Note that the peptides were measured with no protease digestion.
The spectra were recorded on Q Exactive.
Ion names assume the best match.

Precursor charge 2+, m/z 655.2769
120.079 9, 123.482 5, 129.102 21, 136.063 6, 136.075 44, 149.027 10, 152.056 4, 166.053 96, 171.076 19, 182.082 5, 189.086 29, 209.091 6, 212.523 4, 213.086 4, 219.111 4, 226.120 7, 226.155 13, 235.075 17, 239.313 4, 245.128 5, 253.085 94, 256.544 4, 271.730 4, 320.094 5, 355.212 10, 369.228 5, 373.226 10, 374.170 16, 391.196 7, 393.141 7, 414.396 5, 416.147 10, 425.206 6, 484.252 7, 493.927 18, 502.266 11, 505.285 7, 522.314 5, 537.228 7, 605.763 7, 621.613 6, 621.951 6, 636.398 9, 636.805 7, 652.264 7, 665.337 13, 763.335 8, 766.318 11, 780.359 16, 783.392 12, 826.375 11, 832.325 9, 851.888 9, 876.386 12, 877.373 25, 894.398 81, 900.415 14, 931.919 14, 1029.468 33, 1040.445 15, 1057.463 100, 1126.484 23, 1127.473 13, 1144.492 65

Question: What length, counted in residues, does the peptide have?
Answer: 10 residues long.

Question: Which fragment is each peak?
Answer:
* 166.05 = y1
* 253.09 = y2
* 416.15 = y3
* 226.16 = b2
* 373.23 = b3
* 502.27 = b4
* 780.36 = b6
* 894.40 = b7
* 1057.46 = b8
* 1144.49 = b9
* 189.09 = y2-64
* 235.08 = y2-18
* 355.21 = b3-18
* 484.25 = b4-18
* 763.34 = b6-17
* 876.39 = b7-18
* 877.37 = b7-17
* 1040.45 = b8-17
* 1126.48 = b9-18
* 1127.47 = b9-17
* 1029.47 = a8
* 245.13 = internal PF
* 374.17 = internal PFE
* 393.14 = internal YDN
* 652.26 = internal PFEYD
* 120.08 = immonium F
* 136.08 = immonium Y

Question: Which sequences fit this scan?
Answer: KPFEYDNYSM[+15.9949] (confidence 0.99)

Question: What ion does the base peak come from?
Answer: mz=1057.463; ion=b8; description=the first 8 residues (KPFEYDNY), charge 1+

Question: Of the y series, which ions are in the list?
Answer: y1, y2 and y3.